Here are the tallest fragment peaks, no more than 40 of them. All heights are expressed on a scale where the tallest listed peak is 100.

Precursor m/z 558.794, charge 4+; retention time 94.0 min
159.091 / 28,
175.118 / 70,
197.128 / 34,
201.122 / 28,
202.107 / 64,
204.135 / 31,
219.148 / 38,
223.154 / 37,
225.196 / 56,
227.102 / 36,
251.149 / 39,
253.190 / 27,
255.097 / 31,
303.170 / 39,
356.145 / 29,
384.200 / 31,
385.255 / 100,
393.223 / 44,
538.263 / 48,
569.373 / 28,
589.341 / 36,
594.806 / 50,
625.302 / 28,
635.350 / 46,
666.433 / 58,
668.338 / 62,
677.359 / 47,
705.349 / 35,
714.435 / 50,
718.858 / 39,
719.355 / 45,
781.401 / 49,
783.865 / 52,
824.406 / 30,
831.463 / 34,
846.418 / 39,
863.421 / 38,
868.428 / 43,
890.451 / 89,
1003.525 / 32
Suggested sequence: VFHLPTTTFIGGQEPALPLR, carrying a calcium ion in place of two protons (+37.947 Da) at an undetermined site (confidence 90%)
Protein: 2-oxoglutarate dehydrogenase complex component E1 (Ogdh, Q60597) | Location: 185-204 | Neutral mass: 2231.147 Da
Marked peaks: 175.118: y1+ | 385.255: y3+ | 569.373: y5+ | 666.433: y6+ | 538.263: y10++ | 594.806: y11++ | 668.338: y12++ | 718.858: y13++ | 868.428: y16++ | 384.200: b3+ | 783.865: b14++ | 219.148: a2+ | 719.355: y13++ M+1

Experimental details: Species of origin: Mus musculus. Digestion: trypsin. Fragmentation type: HCD.